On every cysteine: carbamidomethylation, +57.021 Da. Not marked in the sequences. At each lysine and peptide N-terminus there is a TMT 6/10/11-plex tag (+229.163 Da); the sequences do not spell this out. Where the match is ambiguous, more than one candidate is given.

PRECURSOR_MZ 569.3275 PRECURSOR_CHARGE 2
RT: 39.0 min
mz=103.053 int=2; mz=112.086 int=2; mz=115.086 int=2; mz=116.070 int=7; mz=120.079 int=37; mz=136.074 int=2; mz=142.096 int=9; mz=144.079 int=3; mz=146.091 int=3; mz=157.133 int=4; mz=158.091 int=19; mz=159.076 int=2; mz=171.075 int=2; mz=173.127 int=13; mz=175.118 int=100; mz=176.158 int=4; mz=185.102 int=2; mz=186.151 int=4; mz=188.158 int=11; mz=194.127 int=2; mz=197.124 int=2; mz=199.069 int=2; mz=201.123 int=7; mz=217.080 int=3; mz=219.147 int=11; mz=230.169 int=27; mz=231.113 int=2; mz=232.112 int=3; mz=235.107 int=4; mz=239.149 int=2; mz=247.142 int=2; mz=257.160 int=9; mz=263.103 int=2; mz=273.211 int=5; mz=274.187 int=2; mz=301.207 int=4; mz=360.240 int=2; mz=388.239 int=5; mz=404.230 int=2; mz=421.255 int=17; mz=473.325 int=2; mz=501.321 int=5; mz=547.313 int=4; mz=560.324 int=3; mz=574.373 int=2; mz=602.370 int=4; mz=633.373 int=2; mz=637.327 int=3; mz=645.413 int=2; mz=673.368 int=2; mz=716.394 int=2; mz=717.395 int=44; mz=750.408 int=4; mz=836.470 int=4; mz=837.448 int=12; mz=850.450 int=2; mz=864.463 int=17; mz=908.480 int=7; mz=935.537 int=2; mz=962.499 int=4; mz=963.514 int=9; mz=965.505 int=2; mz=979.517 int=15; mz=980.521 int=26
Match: ASLTDFVR
How sure: confident, 99%
Mods: only the fixed ones; Elemental formula: C48[13C]4H85N12[15N]O15; Theoretical neutral mass: 1136.6393 Da; Precursor error: +1.0 ppm; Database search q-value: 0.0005; Residues whose order the peaks leave open: none
Identified fragments:
112.09,immonium R-NH3
120.08,immonium F
158.09,y1-NH3
173.13,SL-CO internal
175.12,y1
199.07,TD-H2O internal
201.12,SL internal
217.08,TD internal
219.15,FV-CO internal
230.17,intact tag
235.11,DF-CO internal
247.14,FV internal
257.16,y2-NH3
263.10,DF internal
273.21,a1
274.19,y2
301.21,b1
360.24,a2
388.24,b2
404.23,y3-NH3
421.26,y3
473.33,a3
501.32,b3
560.32,parent-H2O++
574.37,a4
602.37,b4
637.33,y5
717.40,b5
750.41,y6
836.47,a6
837.45,y7
864.46,b6

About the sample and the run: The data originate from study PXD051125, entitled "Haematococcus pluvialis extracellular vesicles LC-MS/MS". EVs isolated from culture medium; proteins extracted with an exosome protein kit, reduced with DTT, alkylated with iodoacetamide, trypsin digested, C18 desalted, TMT labelled, HPLC fractionated, LC-MS/MS, MaxQuant. The digest was prepared with trypsin.